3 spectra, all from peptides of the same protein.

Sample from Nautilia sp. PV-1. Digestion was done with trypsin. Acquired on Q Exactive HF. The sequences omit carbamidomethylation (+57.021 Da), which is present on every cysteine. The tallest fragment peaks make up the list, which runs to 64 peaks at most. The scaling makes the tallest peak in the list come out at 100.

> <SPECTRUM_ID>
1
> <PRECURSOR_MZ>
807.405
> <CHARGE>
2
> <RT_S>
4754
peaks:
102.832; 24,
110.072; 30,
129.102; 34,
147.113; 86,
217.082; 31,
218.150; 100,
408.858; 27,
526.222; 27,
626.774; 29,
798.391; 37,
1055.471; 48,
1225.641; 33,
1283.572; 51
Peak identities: imm. H at 110.072, y1-H2O+ at 129.102, y1+ at 147.113, b2+ at 217.082, y2+ at 218.150, b5+ at 526.222, prec-H2O++ at 798.391, b10+ at 1055.471, y11+ at 1225.641, b12+ at 1283.572
Best match: SETAHTLDEAVEIAK (99%)

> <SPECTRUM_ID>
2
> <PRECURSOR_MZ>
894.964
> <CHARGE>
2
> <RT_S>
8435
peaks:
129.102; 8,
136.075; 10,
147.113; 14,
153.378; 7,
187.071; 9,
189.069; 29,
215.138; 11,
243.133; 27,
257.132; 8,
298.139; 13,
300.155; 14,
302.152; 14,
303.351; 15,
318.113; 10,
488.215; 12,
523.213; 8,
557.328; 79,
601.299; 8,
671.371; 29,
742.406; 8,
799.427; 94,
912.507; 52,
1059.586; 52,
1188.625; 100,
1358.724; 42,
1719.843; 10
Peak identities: y1-H2O+ at 129.102, y1+ at 147.113, int(EG) at 187.071, b2+ at 189.069, int(LE-CO) at 215.138, int(LE) at 243.133, int(PEA) at 298.139, int(LEG) at 300.155, b3+ at 302.152, b5+ at 488.215, y5+ at 557.328, b6+ at 601.299, y6+ at 671.371, y7+ at 742.406, y8+ at 799.427, y9+ at 912.507, y10+ at 1059.586, y11+ at 1188.625, y13+ at 1358.724
Best match: GMLEGIEFLGANPEAIK (99%)

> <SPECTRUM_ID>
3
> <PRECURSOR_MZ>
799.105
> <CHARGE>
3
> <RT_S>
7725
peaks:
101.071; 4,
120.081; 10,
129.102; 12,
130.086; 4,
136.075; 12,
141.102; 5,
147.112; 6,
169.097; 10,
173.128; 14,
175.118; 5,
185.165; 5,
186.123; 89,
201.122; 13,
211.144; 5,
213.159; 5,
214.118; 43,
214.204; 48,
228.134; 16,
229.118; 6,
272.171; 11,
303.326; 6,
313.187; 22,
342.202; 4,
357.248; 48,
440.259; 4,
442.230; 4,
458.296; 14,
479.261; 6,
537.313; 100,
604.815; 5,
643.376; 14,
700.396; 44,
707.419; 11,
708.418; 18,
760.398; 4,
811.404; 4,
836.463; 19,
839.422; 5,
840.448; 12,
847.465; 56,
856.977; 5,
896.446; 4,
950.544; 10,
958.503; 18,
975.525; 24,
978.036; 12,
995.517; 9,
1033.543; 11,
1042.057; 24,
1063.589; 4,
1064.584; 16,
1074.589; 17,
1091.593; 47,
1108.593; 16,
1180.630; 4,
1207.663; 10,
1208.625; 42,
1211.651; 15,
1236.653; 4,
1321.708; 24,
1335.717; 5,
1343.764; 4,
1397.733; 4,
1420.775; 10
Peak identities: imm. Q at 101.071, imm. F at 120.081, y1-H2O+ at 129.102, y1-NH3+ at 130.086, y1+ at 147.112, int(VI-CO) at 185.165, a2+ at 186.123, int(PL) at 211.144, int(VI) at 213.159, b2+ at 214.118, int(VQ) at 228.134, int(VE) at 229.118, b3+ at 313.187, int(VEL) at 342.202, y3+ at 357.248, b4+ at 442.230, y4+ at 458.296, y9-H2O++ at 479.261, b11++ at 604.815, y6+ at 643.376, y7+ at 700.396, b7+ at 840.448, y8+ at 847.465, y9-NH3+ at 958.503, y9+ at 975.525, y19-NH3++ at 1033.543, y19++ at 1042.057, y10+ at 1074.589, y20++ at 1091.593, a11+ at 1180.630, b11+ at 1208.625, b12+ at 1321.708, y13+ at 1343.764, b13+ at 1420.775
Best match: NVVELERPDGVIVQFGGQTPLK (99%)
Another precursor seems to contribute: SLGQFNLEGIPPAPR/2 at m/z 798.43, with y1+ at 175.118, b2+ at 201.122, y2+ at 272.171, y4+ at 440.259, y5+ at 537.313, y7+ at 707.419, b7+ at 760.398, y8+ at 836.463, y10+ at 1063.589

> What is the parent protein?
Carbamoyl phosphate synthase large chain (carB, B9L7I5, Nautilia profundicola).

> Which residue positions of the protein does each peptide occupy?
GMLEGIEFLGANPEAIK (106-122), SETAHTLDEAVEIAK (144-158), NVVELERPDGVIVQFGGQTPLK (621-642).

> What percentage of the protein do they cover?
54 of 1090 residues, which is 5%.